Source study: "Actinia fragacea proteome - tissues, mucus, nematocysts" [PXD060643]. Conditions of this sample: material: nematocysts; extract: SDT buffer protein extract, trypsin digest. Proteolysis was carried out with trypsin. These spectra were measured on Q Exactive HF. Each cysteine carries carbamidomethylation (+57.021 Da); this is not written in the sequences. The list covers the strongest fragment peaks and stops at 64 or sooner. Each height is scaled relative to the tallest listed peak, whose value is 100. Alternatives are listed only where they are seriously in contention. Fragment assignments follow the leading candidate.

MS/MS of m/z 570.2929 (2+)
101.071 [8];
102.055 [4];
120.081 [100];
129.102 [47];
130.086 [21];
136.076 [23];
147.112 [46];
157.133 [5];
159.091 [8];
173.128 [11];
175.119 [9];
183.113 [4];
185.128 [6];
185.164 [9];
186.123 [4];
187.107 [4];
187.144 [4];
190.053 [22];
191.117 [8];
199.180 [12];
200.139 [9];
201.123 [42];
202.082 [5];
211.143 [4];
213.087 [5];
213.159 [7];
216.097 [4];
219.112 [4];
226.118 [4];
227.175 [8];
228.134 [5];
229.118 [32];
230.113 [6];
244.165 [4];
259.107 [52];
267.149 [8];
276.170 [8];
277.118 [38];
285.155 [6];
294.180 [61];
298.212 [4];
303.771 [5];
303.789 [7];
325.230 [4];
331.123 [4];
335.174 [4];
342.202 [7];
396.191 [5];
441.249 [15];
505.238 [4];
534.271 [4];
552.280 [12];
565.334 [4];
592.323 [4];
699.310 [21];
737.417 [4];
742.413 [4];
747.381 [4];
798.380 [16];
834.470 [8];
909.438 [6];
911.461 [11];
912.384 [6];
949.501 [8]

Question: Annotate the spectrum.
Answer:
147.112: y1
335.174: y3
699.310: y6
798.380: y7
911.461: y8
229.118: b2
342.202: b3
129.102: y1-H2O
130.086: y1-NH3
201.123: a2
136.076: imm Y

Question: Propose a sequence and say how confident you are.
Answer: {"DLLVSNYGMK": "high"}

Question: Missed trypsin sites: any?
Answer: Missed cleavages: none.